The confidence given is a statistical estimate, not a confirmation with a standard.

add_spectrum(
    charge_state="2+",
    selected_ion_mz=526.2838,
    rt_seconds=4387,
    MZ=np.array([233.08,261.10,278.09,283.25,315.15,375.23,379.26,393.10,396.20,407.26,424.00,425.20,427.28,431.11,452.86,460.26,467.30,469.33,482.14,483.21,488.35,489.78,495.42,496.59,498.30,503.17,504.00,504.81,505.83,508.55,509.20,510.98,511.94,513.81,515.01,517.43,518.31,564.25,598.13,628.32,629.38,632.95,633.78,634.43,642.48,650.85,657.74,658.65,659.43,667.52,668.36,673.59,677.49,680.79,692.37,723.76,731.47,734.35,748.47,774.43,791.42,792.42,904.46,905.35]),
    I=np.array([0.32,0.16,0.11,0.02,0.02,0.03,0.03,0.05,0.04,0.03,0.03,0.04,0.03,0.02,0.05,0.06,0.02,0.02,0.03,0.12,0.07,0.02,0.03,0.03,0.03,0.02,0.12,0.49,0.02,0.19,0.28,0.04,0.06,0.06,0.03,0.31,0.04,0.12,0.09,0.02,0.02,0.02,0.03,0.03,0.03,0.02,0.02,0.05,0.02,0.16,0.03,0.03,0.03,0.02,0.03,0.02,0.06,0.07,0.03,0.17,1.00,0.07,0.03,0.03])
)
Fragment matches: 278.09 -> y2 +MK | 393.10 -> y3 +D | 564.25 -> y4 +K[Carbamyl] | 734.35 -> y6 +GI | 791.42 -> y7 +G | 904.46 -> y8 +L | 261.10 -> b2 +FL | 488.35 -> b5 +GGI | 774.43 -> b7 +K[Carbamyl]D | 233.08 -> a2 | 460.26 -> a5 | 517.43 -> parent-H2O 2+ | 792.42 -> y7 iso1
Rank 1: FLGGIK[Carbamyl]DMK
How sure: 90%
PTMs: carbamylation on K6
Molecular formula: C47H78N12O13S
Precursor error: -0.1 ppm
Share of listed intensity explained: 47%
Bonds covered: 6 of 8
Neutral mass: 1050.553 Da
Stretches of unproven order: G4-I5, M8-K9

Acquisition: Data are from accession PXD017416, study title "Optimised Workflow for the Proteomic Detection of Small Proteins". The specimen is from Bacillus subtilis subsp. subtilis str. 168. Sample details: strain: 168 trp+; material: cells; extract: Lys-C digest; method: LTQ Orbitrap Elite, CID. Note that fragmentation was by CID. Fragment tolerance: 0.5 m/z.